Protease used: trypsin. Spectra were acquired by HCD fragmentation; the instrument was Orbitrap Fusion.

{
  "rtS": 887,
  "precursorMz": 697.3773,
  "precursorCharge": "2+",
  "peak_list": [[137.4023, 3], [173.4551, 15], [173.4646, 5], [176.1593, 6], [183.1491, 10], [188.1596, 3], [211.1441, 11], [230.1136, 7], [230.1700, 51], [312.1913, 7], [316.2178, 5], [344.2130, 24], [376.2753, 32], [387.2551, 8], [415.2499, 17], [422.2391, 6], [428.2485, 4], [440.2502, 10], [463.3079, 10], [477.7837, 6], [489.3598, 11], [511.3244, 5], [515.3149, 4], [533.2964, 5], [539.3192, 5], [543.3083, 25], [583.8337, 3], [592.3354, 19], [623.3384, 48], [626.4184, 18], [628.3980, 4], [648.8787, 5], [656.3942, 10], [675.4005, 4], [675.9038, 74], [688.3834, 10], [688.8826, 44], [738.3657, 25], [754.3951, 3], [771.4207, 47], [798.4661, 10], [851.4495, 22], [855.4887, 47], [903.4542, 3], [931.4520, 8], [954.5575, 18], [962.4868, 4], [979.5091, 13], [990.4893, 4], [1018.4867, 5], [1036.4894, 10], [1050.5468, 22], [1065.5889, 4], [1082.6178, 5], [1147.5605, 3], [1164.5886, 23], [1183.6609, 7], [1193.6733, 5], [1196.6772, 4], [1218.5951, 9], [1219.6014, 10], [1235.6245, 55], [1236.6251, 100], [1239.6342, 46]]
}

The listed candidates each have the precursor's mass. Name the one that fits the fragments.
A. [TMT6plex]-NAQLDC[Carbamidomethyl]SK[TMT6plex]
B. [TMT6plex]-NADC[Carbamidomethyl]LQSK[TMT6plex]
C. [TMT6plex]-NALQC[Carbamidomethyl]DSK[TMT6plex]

Answer: A

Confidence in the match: high, 99%
Assigned peaks:
376.2753 y1
463.3079 y2
623.3384 y3
738.3657 y4
851.4495 y5
979.5091 y6
1050.5468 y7
344.2130 b1
415.2499 b2
543.3083 b3
656.3942 b4
771.4207 b5
931.4520 b6
1018.4867 b7
962.4868 y6-NH3
754.3951 b5-NH3
316.2178 a1
387.2551 a2
515.3149 a3
628.3980 a4
903.4542 a6
990.4893 a7
230.1700 intact tag